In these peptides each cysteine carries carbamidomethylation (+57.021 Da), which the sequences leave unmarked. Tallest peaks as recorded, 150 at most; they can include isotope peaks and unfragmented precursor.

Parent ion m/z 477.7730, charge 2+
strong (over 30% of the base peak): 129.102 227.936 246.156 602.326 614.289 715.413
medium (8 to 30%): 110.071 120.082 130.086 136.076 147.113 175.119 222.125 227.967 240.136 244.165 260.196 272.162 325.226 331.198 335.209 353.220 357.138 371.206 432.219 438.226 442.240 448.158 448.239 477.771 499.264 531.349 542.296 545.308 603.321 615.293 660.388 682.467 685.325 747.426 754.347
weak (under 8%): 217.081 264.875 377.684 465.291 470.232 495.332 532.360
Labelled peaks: 175.119 = y1 +R, 246.156 = y2 +A, 432.219 = y4 +AD, 545.308 = y5 +L, 602.326 = y6 +G, 715.413 = y7 +I, 240.136 = b2 +(pyro)-QK, 353.220 = b3 +I, 222.125 = b2-H2O, 335.209 = b3-H2O, 325.226 = a3, 477.771 = p++
Candidates, best first:
- (pyro)-QKIGLADAR 0.99
Error: +2.1 ppm | Explained intensity: 28% | Backbone bonds with an ion: 6 of 8 | From protein: Polymerase delta-interacting protein 3 (POLDIP3, A0A0P6K210) | Location: 58-66 | Protein's organism: Heterocephalus glaber | Neutral mass: 953.531 Da
Probably mixed in: RDVAGDASESALLK, 3+, precursor 477.92. Ions: 147.113 = y1, 260.196 = y2, 371.206 = b3, 442.240 = b4, 499.264 = b5, 531.349 = y5, 614.289 = b6, 685.325 = b7, 747.426 = y7

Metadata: Species listed for the study: Mus musculus and Heterocephalus glaber. Experimental condition: extract: in-gel tryptic digest. The digest was prepared with trypsin. Acquisition: HCD on Orbitrap Exploris 480.